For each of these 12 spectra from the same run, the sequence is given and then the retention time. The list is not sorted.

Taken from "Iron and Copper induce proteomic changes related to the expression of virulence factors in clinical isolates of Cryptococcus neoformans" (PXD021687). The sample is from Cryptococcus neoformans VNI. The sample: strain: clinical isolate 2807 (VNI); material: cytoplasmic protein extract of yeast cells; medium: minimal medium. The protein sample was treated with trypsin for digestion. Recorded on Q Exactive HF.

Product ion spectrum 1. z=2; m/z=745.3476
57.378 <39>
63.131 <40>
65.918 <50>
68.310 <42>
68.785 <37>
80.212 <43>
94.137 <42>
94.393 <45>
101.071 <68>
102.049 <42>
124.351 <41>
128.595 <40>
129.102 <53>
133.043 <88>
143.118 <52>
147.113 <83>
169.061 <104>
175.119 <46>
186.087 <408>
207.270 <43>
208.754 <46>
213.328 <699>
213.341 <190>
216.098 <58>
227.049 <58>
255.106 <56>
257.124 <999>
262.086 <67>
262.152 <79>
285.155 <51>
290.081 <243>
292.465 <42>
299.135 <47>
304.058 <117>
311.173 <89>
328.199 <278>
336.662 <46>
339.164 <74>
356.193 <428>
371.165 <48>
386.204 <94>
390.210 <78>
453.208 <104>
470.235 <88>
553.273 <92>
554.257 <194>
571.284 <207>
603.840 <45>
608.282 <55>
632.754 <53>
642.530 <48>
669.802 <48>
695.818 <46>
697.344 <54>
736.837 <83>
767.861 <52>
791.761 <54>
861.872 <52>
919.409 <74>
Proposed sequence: GQAVNTPEDSTGASR
Match probability: 0.99
Identified fragments:
- 101.071: imm(Q)
- 169.061: b2-NH3
- 175.119: y1
- 186.087: b2
- 216.098: int NT
- 257.124: b3
- 262.152: y2
- 285.155: int AVN
- 328.199: a4
- 339.164: b4-NH3
- 356.193: b4
- 386.204: int AVNT
- 390.210: y4
- 453.208: b5-NH3
- 470.235: b5
- 553.273: b6-H2O
- 554.257: b6-NH3
- 571.284: b6
- 608.282: y12-H2O²⁺
- 736.837: p-NH3²⁺
- 919.409: y9
Retention time: 24.4 min

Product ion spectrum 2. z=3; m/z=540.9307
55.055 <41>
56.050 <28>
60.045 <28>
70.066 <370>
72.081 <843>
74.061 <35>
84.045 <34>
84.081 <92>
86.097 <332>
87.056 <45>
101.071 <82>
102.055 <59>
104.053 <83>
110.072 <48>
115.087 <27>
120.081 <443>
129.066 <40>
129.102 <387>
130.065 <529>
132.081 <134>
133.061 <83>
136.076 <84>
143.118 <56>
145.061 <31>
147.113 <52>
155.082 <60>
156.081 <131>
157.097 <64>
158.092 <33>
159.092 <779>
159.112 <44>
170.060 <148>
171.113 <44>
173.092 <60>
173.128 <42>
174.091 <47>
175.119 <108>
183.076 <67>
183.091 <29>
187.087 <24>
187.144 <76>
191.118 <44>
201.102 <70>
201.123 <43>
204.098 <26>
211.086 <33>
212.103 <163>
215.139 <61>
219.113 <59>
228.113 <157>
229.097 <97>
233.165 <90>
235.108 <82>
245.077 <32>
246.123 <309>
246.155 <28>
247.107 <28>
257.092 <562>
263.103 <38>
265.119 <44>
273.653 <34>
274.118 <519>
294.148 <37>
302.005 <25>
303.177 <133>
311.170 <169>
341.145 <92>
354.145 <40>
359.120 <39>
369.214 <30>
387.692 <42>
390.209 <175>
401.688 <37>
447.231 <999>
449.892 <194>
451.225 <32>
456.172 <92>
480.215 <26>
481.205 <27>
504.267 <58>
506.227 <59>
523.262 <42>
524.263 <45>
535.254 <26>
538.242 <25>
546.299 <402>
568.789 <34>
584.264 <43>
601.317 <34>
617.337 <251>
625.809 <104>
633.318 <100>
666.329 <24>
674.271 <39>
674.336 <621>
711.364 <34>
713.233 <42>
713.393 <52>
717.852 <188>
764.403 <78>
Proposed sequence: WSPNEDKFAVGSGAR
Match probability: 0.99
Identified fragments:
- 60.045: imm(S)
- 70.066: imm(P)
- 72.081: imm(V)
- 84.045: imm(E-H2O)
- 84.081: imm(K-NH3)
- 87.056: imm(N)
- 101.071: int GA-CO
- 102.055: imm(E)
- 120.081: imm(F)
- 129.066: int GA
- 129.102: int VG-CO
- 143.118: int AV-CO
- 145.061: int GS
- 157.097: int VG
- 158.092: y1-NH3
- 159.092: imm(W)
- 171.113: int AV
- 175.119: y1
- 191.118: int FA-CO
- 212.103: int PN
- 219.113: int FA
- 245.077: int ED
- 246.123: a2
- 246.155: y2
- 273.653: y6²⁺
- 274.118: b2
- 303.177: y3
- 341.145: int PNE
- 359.120: int NED
- 390.209: y4
- 447.231: y5
- 449.892: y13³⁺
- 456.172: int PNED
- 504.267: y10²⁺
- 535.254: p-NH3³⁺
- 538.242: b9²⁺
- 546.299: y6
- 568.789: y11²⁺
- 584.264: int PNEDK
- 617.337: y7
- 625.809: y12²⁺
- 674.336: y13²⁺
- 717.852: y14²⁺
- 764.403: y8
Retention time: 53.0 min

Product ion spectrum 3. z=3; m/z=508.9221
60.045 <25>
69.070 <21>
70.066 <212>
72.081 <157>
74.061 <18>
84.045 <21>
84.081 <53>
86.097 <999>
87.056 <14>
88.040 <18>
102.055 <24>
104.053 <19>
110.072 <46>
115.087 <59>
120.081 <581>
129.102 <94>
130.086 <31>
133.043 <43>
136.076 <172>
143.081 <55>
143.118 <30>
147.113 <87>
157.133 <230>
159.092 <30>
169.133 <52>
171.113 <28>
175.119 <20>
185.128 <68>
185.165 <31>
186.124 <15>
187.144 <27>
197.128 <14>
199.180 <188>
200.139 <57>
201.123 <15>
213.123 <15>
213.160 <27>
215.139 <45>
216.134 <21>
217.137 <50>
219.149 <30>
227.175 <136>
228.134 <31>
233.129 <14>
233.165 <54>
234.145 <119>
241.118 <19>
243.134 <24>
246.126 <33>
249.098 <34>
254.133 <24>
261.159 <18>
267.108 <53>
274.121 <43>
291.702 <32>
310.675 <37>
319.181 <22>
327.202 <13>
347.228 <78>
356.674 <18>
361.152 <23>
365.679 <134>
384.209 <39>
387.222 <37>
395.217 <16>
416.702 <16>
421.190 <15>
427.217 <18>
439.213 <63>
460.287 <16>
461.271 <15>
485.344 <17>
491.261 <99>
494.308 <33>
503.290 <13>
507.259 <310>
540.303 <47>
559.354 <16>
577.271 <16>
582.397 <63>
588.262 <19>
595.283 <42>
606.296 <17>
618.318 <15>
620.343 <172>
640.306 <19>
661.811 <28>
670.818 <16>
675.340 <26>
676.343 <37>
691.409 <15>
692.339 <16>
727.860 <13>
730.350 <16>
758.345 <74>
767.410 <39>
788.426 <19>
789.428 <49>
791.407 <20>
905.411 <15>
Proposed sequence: ALEHSGYFIC(cam)LSK
Match probability: 0.99
Identified fragments:
- 60.045: imm(S)
- 74.061: y1²⁺
- 84.045: imm(E-H2O)
- 84.081: imm(K-NH3)
- 86.097: imm(L/I)
- 102.055: imm(E)
- 110.072: imm(H)
- 120.081: imm(F)
- 129.102: y1-H2O
- 130.086: y1-NH3
- 133.043: imm(C(cam))
- 136.076: imm(Y)
- 147.113: y1
- 157.133: a2
- 185.128: b2
- 201.123: int LS
- 215.139: int LE-CO
- 216.134: y2-H2O
- 233.165: int FI-CO
- 234.145: y2
- 243.134: int LE
- 246.126: int IC(cam)-CO
- 249.098: int EH-H2O
- 254.133: y4²⁺
- 261.159: int FI
- 267.108: int EH
- 274.121: int IC(cam)
- 310.675: y5²⁺
- 347.228: y3
- 361.152: int C(cam)LS
- 384.209: y6²⁺
- 421.190: int FIC(cam)
- 507.259: y4
- 577.271: b6-H2O
- 595.283: b6
- 606.296: y10²⁺
- 620.343: y5
- 661.811: y11-H2O²⁺
- 670.818: y11²⁺
- 730.350: a7
- 758.345: b7
- 767.410: y6
- 905.411: b8
Retention time: 70.1 min

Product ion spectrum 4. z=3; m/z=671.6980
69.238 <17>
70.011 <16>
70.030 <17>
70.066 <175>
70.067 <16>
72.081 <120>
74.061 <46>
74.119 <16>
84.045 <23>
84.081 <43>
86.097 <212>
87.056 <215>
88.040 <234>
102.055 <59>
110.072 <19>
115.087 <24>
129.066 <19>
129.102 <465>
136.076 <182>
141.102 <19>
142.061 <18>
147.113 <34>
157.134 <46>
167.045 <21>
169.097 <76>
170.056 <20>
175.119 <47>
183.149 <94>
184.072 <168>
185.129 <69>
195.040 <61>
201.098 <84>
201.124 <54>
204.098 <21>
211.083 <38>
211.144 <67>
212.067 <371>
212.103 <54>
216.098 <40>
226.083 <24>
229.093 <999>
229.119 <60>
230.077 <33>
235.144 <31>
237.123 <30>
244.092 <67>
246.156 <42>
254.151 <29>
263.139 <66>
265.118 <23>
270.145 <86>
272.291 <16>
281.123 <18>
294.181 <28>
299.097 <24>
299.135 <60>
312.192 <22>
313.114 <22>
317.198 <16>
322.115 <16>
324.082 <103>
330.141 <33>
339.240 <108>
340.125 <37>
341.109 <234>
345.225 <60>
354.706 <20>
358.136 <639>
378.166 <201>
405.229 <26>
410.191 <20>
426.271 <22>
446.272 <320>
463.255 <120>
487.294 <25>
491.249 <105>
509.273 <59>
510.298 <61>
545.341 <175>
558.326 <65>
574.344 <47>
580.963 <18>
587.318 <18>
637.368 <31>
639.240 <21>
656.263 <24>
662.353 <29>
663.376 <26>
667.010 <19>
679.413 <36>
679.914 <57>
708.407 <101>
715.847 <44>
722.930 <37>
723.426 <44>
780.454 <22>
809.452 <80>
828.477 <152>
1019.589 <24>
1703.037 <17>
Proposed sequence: NNEPNSPIKPITYVTVAR
Match probability: 0.99
Identified fragments:
- 70.066: imm(P)
- 72.081: imm(V)
- 74.061: imm(T)
- 84.045: imm(E-H2O)
- 84.081: imm(K-NH3)
- 86.097: imm(L/I)
- 87.056: a1
- 102.055: imm(E)
- 136.076: imm(Y)
- 175.119: y1
- 183.149: int PI-CO
- 201.098: a2
- 201.124: int VT
- 211.083: b2-H2O
- 211.144: int PI
- 212.067: b2-NH3
- 212.103: int PN
- 216.098: int NE-CO
- 226.083: int NE-H2O
- 229.093: b2
- 235.144: int YV-CO
- 237.123: int TY-CO
- 244.092: int NE
- 246.156: y2
- 263.139: int YV
- 265.118: int TY
- 281.123: int PNS-H2O
- 294.181: int PIT-H2O
- 299.135: int PNS
- 312.192: int PIT
- 330.141: a3
- 339.240: int PIK
- 340.125: b3-H2O
- 341.109: b3-NH3
- 345.225: y3
- 354.706: y6²⁺
- 358.136: b3
- 405.229: y7²⁺
- 426.271: int SPIK
- 446.272: y4
- 463.255: int YVTV
- 509.273: int PNSPI
- 510.298: y9²⁺
- 545.341: y5
- 574.344: y10²⁺
- 637.368: int PNSPIK
- 639.240: b6-NH3
- 656.263: b6
- 679.413: y12²⁺
- 679.914: y12²⁺ iso1
- 708.407: y6
- 722.930: y13²⁺
- 723.426: y13²⁺ iso1
- 809.452: y7
- 828.477: y15²⁺
- 1019.589: y9
Retention time: 70.5 min

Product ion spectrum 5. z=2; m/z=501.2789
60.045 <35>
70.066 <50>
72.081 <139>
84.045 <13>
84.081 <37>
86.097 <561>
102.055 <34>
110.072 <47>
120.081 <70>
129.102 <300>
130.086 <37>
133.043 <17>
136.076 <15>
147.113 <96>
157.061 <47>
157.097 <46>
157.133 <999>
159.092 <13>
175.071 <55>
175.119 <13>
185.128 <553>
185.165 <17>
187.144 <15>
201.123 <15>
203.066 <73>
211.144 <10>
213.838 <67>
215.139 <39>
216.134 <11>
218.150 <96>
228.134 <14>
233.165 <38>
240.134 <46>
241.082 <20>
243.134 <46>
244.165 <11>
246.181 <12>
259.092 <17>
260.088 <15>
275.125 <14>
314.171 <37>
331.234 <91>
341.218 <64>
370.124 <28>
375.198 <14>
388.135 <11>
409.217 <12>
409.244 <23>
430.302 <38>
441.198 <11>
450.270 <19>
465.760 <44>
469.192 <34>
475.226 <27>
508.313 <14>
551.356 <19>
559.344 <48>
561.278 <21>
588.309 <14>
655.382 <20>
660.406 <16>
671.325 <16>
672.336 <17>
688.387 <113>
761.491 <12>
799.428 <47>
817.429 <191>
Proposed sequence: ALEEEVLAK
Match probability: 0.99
Identified fragments:
- 72.081: imm(V)
- 84.045: imm(E-H2O)
- 84.081: imm(K-NH3)
- 86.097: imm(L/I)
- 102.055: imm(E)
- 129.102: y1-H2O
- 130.086: y1-NH3
- 147.113: y1
- 157.133: a2
- 185.128: b2
- 201.123: y2-NH3
- 215.139: int LE-CO
- 218.150: y2
- 241.082: int EE-H2O
- 243.134: int LE
- 259.092: int EE
- 314.171: b3
- 331.234: y3
- 370.124: int EEE-H2O
- 388.135: int EEE
- 409.217: y7²⁺
- 430.302: y4
- 465.760: y8²⁺
- 559.344: y5
- 671.325: b6
- 688.387: y6
- 817.429: y7
Probable second peptide in the scan: SDGSFVYVK/2 at m/z 501.25, with b2 203.066, y2 246.181, b3 260.088, y3 409.244, y4 508.313, y5 655.382
Retention time: 51.8 min

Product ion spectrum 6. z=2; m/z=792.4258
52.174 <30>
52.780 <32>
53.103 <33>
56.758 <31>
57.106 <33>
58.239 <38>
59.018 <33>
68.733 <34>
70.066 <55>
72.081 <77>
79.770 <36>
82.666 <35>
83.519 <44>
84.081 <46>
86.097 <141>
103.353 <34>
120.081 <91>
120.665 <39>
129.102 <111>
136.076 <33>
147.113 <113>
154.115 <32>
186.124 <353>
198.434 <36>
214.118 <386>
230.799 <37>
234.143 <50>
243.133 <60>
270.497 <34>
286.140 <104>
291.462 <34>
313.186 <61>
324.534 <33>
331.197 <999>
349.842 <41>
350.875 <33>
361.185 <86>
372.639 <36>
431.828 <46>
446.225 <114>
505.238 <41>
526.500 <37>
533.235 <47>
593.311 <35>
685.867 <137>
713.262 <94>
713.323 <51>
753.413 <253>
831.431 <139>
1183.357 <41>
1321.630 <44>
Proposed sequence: NVFGDGKLPPIDPSK
Match probability: 0.99
Identified fragments:
- 70.066: imm(P)
- 72.081: imm(V)
- 84.081: imm(K-NH3)
- 86.097: imm(L/I)
- 120.081: imm(F)
- 129.102: y1-H2O
- 147.113: y1
- 186.124: a2
- 214.118: b2
- 234.143: y2
- 313.186: y3-H2O
- 331.197: y3
- 361.185: b3
- 446.225: y4
- 505.238: a5
- 533.235: b5
- 685.867: y13²⁺
- 753.413: y7
- 831.431: b8
Retention time: 74.8 min

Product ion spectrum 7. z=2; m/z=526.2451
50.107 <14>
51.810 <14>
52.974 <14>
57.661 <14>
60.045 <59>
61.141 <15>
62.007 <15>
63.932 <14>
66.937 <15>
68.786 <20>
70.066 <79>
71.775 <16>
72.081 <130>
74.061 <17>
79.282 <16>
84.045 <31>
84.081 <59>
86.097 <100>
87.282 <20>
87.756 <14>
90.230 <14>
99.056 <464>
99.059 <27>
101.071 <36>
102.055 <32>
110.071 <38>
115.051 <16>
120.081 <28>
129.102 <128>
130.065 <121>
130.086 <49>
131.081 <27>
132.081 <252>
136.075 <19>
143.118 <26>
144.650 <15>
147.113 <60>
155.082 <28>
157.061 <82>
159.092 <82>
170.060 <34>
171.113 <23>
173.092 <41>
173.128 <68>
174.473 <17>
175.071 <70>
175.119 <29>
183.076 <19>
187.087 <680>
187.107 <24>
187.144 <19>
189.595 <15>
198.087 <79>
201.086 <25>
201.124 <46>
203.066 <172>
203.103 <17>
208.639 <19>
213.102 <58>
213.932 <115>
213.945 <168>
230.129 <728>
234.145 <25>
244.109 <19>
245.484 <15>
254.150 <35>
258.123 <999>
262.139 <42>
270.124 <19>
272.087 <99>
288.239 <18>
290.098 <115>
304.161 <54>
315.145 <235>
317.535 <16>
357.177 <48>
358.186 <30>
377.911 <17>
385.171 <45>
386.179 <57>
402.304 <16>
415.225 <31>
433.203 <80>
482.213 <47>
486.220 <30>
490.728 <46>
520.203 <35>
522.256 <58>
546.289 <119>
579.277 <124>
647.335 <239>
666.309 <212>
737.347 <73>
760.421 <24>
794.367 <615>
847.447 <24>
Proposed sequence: AWGASGPYDK
Match probability: 0.99
Identified fragments:
- 60.045: imm(S)
- 70.066: imm(P)
- 84.081: imm(K-NH3)
- 129.102: y1-H2O
- 130.086: y1-NH3
- 136.075: imm(Y)
- 147.113: y1
- 155.082: int GP
- 159.092: imm(W)
- 230.129: a2
- 244.109: int WG
- 258.123: b2
- 262.139: y2
- 315.145: b3
- 358.186: a4
- 386.179: b4
- 482.213: y9-NH3²⁺
- 490.728: y9²⁺
- 522.256: y4
- 579.277: y5
- 666.309: y6
- 737.347: y7
- 794.367: y8
Retention time: 42.6 min

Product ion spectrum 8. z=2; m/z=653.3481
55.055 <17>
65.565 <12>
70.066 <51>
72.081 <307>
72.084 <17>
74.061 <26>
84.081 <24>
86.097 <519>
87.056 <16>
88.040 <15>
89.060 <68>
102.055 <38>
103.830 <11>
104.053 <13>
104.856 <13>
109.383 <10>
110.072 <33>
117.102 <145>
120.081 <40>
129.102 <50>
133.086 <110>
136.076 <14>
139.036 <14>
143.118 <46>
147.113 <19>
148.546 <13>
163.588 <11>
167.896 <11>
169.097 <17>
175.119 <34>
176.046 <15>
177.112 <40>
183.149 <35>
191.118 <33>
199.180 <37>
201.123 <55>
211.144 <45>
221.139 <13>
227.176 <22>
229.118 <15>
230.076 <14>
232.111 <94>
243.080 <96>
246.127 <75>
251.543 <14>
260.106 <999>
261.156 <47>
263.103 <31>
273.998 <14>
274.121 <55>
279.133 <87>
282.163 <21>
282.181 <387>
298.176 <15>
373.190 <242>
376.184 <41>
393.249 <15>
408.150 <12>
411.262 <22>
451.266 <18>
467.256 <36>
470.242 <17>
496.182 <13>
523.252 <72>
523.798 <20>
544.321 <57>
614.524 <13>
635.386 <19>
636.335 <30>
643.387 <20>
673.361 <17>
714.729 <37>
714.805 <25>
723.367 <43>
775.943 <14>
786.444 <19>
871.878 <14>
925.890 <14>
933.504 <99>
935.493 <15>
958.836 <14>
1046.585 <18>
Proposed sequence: VC(cam)LPISIFDNK
Match probability: 0.99
Identified fragments:
- 70.066: imm(P)
- 72.081: imm(V)
- 84.081: imm(K-NH3)
- 86.097: imm(L/I)
- 87.056: imm(N)
- 88.040: imm(D)
- 120.081: imm(F)
- 129.102: y1-H2O
- 147.113: y1
- 183.149: int LP-CO
- 201.123: int IS
- 211.144: int LP
- 230.076: int DN
- 232.111: a2
- 246.127: int C(cam)L-CO
- 260.106: b2
- 261.156: y2
- 263.103: int FD
- 274.121: int C(cam)L
- 298.176: int PIS
- 373.190: b3
- 376.184: y3
- 411.262: int LPIS
- 467.256: y8²⁺
- 470.242: b4
- 523.252: y4
- 523.798: y9²⁺
- 636.335: y5
- 723.367: y6
- 933.504: y8
- 1046.585: y9
Retention time: 107.3 min

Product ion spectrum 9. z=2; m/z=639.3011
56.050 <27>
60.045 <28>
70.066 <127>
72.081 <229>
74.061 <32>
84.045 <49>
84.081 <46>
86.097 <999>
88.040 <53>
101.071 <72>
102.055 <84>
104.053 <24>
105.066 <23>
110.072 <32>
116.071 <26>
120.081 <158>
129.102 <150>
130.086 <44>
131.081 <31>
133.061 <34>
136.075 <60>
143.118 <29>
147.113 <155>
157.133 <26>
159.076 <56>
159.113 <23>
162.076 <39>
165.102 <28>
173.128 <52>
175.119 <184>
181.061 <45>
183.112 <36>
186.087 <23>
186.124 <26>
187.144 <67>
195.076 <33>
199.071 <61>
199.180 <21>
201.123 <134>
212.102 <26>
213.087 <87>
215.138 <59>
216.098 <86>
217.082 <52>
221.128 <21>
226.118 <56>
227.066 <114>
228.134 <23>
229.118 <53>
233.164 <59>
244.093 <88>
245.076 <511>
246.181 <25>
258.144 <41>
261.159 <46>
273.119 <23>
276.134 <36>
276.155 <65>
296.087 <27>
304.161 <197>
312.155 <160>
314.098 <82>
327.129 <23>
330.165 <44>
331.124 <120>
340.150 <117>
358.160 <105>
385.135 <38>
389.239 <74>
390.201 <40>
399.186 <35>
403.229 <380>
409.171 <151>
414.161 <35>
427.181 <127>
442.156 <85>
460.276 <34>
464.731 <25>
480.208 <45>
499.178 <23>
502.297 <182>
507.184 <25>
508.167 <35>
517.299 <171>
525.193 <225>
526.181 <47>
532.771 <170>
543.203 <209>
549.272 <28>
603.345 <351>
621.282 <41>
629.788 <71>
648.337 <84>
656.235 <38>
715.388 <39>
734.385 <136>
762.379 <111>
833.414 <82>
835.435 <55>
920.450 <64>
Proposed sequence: EDISANMGALEK
Match probability: 0.90
Identified fragments:
- 60.045: imm(S)
- 84.045: imm(E-H2O)
- 84.081: imm(K-NH3)
- 86.097: imm(L/I)
- 88.040: imm(D)
- 102.055: a1
- 104.053: imm(M)
- 129.102: y1-H2O
- 130.086: y1-NH3
- 147.113: y1
- 217.082: a2
- 227.066: b2-H2O
- 245.076: b2
- 258.144: y2-H2O
- 273.119: int SAN
- 276.155: y2
- 330.165: a3
- 340.150: b3-H2O
- 358.160: b3
- 389.239: y3
- 427.181: b4-H2O
- 460.276: y4
- 517.299: y5
- 648.337: y6
- 762.379: y7
- 833.414: y8
- 920.450: y9
Retention time: 63.2 min

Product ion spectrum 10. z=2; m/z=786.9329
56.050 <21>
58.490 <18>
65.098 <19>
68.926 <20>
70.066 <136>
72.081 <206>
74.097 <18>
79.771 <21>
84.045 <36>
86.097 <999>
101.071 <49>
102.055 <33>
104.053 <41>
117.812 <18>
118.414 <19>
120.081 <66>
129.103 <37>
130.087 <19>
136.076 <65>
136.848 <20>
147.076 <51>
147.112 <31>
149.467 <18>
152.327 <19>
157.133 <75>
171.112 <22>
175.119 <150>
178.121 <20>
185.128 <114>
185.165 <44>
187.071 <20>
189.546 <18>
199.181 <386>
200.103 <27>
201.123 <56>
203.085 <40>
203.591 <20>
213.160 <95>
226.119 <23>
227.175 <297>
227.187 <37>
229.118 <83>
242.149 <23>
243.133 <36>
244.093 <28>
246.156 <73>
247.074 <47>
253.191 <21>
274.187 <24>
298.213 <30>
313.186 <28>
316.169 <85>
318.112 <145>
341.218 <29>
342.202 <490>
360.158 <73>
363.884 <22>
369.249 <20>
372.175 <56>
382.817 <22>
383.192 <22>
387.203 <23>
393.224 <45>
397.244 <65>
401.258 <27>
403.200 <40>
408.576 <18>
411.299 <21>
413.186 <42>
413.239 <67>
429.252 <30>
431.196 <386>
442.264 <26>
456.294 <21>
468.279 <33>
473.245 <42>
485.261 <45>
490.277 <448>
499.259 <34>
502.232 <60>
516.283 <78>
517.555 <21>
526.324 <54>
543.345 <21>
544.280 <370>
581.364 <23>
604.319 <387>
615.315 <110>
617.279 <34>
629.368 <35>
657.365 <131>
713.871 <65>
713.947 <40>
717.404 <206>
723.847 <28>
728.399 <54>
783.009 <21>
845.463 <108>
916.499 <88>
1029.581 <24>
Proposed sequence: ILDMALAQLNPFAR
Match probability: 0.99
Identified fragments:
- 70.066: imm(P)
- 84.045: imm(Q-NH3)
- 86.097: imm(L/I)
- 101.071: imm(Q)
- 104.053: imm(M)
- 120.081: imm(F)
- 157.133: int AL-CO
- 175.119: y1
- 185.128: int AL
- 199.181: a2
- 200.103: int AQ
- 201.123: int LD-CO
- 203.085: int MA
- 227.175: b2
- 229.118: int LD
- 242.149: int QL
- 246.156: y2
- 247.074: int DM
- 313.186: int LAQ
- 316.169: int MAL
- 318.112: int DMA
- 342.202: b3
- 360.158: int LDM
- 387.203: int MALA
- 393.224: y3
- 431.196: int LDMA
- 473.245: b4
- 490.277: y4
- 516.283: a5
- 544.280: b5
- 604.319: y5
- 629.368: a6
- 657.365: b6
- 717.404: y6
- 728.399: b7
- 845.463: y7
- 916.499: y8
- 1029.581: y9
Retention time: 132.5 min

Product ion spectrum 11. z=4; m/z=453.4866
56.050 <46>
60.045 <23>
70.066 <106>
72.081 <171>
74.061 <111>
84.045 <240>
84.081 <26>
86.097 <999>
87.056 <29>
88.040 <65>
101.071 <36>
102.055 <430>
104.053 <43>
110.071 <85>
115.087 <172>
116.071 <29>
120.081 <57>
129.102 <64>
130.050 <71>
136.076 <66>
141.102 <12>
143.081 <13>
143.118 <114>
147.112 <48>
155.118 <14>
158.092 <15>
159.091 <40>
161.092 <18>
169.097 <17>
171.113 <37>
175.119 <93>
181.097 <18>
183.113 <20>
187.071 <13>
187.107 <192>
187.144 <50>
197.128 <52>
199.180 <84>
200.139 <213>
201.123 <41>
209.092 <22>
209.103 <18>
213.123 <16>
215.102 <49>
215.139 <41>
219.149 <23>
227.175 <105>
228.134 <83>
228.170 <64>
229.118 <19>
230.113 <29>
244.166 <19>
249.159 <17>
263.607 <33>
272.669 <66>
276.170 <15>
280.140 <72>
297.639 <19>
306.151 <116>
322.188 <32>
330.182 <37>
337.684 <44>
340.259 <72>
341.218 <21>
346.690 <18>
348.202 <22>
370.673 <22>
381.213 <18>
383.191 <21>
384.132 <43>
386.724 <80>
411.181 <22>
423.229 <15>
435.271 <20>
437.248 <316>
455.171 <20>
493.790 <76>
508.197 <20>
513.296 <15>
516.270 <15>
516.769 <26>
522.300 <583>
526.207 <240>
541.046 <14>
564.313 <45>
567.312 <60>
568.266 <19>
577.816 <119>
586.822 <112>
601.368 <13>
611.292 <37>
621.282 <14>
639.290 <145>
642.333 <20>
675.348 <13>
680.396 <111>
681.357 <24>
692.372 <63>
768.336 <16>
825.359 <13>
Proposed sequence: AAHMDLEGLTLDRNVR
Match probability: 0.99
Identified fragments:
- 72.081: imm(V)
- 74.061: imm(T)
- 84.045: imm(E-H2O)
- 86.097: imm(L/I)
- 87.056: imm(N)
- 88.040: imm(D)
- 102.055: imm(E)
- 104.053: imm(M)
- 110.071: imm(H)
- 115.087: a2
- 143.081: b2
- 143.118: int GL-CO
- 158.092: y1-NH3
- 171.113: int GL
- 175.119: y1
- 187.071: int EG
- 187.144: int LT-CO
- 197.128: int LT-H2O
- 201.123: int DL-CO
- 209.103: int AH
- 215.139: int LT
- 229.118: int DL
- 263.607: b5²⁺
- 272.669: y4²⁺
- 280.140: b3
- 330.182: y5²⁺
- 384.132: int HMD
- 386.724: y6²⁺
- 411.181: b4
- 437.248: y7²⁺
- 455.171: int AHMD
- 493.790: y8²⁺
- 508.197: b5-H2O
- 513.296: y9-H2O²⁺
- 522.300: y9²⁺
- 526.207: b5
- 577.816: y10-H2O²⁺
- 586.822: y10²⁺
- 611.292: a6
- 621.282: b6-H2O
- 639.290: b6
- 642.333: y5-NH3
- 768.336: b7
- 825.359: b8
Retention time: 66.8 min

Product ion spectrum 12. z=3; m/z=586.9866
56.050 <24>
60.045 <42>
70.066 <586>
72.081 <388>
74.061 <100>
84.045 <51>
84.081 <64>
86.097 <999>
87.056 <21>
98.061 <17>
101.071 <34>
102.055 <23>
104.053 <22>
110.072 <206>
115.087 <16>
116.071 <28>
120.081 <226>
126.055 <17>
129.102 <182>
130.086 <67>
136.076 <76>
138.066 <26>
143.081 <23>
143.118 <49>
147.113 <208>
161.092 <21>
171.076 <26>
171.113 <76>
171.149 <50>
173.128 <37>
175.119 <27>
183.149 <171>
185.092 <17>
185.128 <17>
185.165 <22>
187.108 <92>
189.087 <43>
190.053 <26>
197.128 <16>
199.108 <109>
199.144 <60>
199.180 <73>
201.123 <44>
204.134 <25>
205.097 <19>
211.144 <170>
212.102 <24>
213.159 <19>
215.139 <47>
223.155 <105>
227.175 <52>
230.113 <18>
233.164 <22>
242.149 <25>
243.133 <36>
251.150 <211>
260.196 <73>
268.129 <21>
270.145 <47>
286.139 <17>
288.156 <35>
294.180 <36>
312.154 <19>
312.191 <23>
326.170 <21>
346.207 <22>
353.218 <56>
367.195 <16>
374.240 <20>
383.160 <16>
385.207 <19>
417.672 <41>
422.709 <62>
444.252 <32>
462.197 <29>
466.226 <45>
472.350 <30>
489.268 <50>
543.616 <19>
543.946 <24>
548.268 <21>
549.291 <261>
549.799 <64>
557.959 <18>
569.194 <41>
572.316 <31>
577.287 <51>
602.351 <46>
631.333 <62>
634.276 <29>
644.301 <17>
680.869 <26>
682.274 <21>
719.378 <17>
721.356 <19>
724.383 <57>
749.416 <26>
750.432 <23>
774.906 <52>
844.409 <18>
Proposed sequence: LPTSVYPNHYDIVIK
Match probability: 0.99
Identified fragments:
- 60.045: imm(S)
- 70.066: imm(P)
- 72.081: imm(V)
- 74.061: y1²⁺
- 84.081: imm(K-NH3)
- 86.097: imm(L/I)
- 87.056: imm(N)
- 110.072: imm(H)
- 129.102: y1-H2O
- 130.086: y1-NH3
- 136.076: imm(Y)
- 147.113: y1
- 161.092: int TS-CO
- 171.076: int TS-H2O
- 171.113: int PT-CO
- 183.149: a2
- 185.165: int IV-CO
- 187.108: int SV
- 189.087: int TS
- 199.108: int PT
- 211.144: b2
- 212.102: int PN
- 213.159: int IV
- 260.196: y2
- 268.129: int PTS-H2O
- 270.145: int TSV-H2O
- 286.139: int PTS
- 288.156: int TSV
- 294.180: b3-H2O
- 312.191: b3
- 385.207: int PTSV
- 444.252: y7²⁺
- 472.350: y4
- 548.268: int PTSVY
- 549.291: y14³⁺
- 549.799: y9²⁺
- 631.333: y10²⁺
- 644.301: b11²⁺
- 680.869: y11²⁺
- 724.383: y12²⁺
- 750.432: y6
- 774.906: y13²⁺
Retention time: 78.4 min